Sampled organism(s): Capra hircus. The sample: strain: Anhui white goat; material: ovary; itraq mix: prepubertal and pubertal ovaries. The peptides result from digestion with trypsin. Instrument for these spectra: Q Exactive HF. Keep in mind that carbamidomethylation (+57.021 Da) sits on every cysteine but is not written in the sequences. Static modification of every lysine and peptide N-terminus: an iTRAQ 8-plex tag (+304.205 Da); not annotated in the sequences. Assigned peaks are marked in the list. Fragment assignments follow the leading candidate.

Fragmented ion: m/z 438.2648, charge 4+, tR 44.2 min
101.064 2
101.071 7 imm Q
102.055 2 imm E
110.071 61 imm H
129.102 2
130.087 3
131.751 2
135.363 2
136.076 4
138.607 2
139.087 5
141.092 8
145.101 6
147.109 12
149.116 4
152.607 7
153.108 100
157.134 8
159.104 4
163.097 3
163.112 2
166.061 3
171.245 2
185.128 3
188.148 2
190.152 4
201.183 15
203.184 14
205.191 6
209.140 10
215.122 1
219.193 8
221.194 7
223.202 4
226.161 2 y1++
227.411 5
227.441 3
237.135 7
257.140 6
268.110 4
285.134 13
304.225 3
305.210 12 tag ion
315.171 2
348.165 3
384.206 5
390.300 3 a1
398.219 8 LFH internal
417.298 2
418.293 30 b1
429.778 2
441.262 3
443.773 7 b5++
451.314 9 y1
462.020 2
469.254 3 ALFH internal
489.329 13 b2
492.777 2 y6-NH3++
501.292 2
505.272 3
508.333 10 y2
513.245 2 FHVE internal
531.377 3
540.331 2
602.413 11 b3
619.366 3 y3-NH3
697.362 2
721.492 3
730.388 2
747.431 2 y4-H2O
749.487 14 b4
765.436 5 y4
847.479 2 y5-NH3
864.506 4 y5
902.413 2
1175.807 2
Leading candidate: LALFHVEQGK
P(correct): 99%
Other candidates: nothing close
Modified residues: only the fixed ones
Precursor mass error: -5.6 ppm
Share of listed intensity explained: 39%
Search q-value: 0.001
Observed mass: 1749.030 Da
Residues the ladder does not order: E7-Q8